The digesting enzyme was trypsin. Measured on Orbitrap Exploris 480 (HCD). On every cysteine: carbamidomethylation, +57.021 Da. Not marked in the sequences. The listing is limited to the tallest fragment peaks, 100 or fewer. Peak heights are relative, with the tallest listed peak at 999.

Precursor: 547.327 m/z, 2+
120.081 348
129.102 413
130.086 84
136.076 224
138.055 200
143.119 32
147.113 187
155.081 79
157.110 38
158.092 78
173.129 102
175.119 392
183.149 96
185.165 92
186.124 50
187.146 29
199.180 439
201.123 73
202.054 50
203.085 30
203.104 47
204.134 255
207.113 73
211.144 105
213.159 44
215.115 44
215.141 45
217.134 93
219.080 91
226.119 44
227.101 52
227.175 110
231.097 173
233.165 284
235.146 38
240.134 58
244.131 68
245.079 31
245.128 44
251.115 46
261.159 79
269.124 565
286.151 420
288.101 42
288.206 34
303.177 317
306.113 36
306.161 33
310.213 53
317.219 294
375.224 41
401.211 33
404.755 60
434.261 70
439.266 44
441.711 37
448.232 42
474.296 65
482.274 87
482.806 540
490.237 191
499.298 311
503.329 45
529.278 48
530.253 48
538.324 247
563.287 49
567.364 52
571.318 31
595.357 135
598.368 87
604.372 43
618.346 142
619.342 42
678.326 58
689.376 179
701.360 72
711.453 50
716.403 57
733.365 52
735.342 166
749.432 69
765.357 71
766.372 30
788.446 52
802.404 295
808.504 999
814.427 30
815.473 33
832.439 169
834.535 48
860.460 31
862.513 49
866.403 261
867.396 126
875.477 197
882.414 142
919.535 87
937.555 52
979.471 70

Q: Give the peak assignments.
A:
y1: 175.119
y5: 499.298
y6: 598.368
y7: 711.453
y8: 808.504
y8++: 404.755
y9++: 482.806
b2: 286.151
b5: 595.357
b7: 749.432
b8: 862.513
b9: 919.535
y1-H2O: 157.110
y1-NH3: 158.092
y2-NH3: 215.115
y5-NH3: 482.274
y9-NH3++: 474.296
b2-NH3: 269.124
a5: 567.364
p-H2O++: 538.324
int. PIV: 310.213

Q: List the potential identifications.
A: ERPIVPGLGR
Estimated confidence: very strong

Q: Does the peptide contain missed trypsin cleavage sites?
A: Count: 0.

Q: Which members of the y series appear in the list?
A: y1, y5, y6, y7, y8 and y9.

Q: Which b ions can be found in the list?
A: b2, b5, b7, b8 and b9.

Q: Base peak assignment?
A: The m/z 808.504 peak is y8, meaning the last 8 residues (PIVPGLGR), charge 1+.